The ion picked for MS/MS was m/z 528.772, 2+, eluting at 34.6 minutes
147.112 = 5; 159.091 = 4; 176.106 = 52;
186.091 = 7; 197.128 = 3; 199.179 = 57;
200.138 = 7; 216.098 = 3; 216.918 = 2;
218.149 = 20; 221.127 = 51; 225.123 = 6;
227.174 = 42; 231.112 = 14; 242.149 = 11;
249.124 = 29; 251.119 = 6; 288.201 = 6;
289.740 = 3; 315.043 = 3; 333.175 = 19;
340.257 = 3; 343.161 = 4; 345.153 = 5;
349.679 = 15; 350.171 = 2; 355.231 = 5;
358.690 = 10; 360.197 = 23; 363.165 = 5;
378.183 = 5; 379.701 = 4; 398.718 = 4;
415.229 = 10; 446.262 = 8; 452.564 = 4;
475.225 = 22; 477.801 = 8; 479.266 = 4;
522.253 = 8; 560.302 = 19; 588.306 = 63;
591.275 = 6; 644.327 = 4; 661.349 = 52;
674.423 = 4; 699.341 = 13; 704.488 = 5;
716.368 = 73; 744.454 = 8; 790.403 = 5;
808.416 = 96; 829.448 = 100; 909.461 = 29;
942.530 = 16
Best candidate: FTFTNIDAK (99%)
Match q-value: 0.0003
Neutral mass: 1055.529 Da
Order not fixed by the main ion series: none
Peak labels: 808.416 -> y7, 661.349 -> y6, 221.127 -> a2, 909.461 -> y8, 249.124 -> b2, 218.149 -> y2, 333.175 -> y3, 560.302 -> y5, 231.112 -> b2-H2O, 446.262 -> y4, 200.138 -> y2-H2O, 345.153 -> internal FTN-H2O, 363.165 -> internal FTN, 378.183 -> b3-H2O, 790.403 -> y7-H2O, 147.112 -> y1, 644.327 -> y6-NH3, 343.161 -> internal NID, 350.171 -> internal TFT

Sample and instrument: The sample originates from Arabidopsis thaliana. Sample details: material: cell suspension culture; extract: GSrhino affinity purification, on-bead digest. Protease for the digest: trypsin. Analysis was carried out on Q Exactive.